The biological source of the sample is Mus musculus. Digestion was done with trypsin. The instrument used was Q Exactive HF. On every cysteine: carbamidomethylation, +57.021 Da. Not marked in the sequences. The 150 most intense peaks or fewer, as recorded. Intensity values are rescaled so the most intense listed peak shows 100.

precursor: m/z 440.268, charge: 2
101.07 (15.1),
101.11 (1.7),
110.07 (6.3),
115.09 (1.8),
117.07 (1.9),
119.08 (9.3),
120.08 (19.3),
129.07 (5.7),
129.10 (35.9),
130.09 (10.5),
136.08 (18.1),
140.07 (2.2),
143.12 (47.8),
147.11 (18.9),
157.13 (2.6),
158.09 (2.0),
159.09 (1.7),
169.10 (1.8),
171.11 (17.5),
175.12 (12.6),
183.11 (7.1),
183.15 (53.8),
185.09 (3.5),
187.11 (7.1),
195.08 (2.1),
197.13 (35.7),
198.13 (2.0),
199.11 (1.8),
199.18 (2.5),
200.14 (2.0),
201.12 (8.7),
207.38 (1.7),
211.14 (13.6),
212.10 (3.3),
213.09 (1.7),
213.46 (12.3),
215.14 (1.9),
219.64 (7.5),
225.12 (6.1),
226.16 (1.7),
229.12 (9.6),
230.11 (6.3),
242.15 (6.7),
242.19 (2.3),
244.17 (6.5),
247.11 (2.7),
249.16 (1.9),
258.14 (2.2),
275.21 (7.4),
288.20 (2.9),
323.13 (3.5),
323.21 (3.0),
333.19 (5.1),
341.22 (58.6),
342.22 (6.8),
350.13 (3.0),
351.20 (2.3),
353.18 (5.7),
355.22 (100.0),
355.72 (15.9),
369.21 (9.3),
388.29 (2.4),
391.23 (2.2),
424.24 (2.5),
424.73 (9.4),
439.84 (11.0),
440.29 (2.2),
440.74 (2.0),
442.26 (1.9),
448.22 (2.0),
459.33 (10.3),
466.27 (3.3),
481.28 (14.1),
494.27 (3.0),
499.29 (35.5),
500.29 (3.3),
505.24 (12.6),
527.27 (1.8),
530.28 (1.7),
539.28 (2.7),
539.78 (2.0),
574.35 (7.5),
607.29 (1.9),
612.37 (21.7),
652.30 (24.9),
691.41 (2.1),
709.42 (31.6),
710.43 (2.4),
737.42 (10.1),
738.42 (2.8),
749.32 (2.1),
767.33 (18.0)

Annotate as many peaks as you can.
147.11  y1 +K
244.17  y2 +P
341.22  y3 +P
442.26  y4 +T
499.29  y5 +G
612.37  y6 +I
709.42  y7 +P
355.22  y7++
171.11  b2 +AV
129.10  y1-H2O
130.09  y1-NH3
226.16  y2-H2O
323.21  y3-H2O
481.28  y5-H2O
691.41  y7-H2O
143.12  a2
183.15  int PI-CO
197.13  int VP
199.11  int TP
211.14  int PI
353.18  int GTPP
369.21  int PIGT
466.27  int PIGTP
101.11  imm(K)
198.13  int VP iso1
342.22  y3 iso1
355.72  y7++ iso1
500.29  y5 iso1
710.43  y7 iso1

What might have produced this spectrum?
AVPIGTPPK 0.99
Likely also present: IDFGDSAR [z=2] - y1 175.12, b2 229.12, y3 333.19, y4 448.22, y5 505.24, y6 652.30, y7 767.33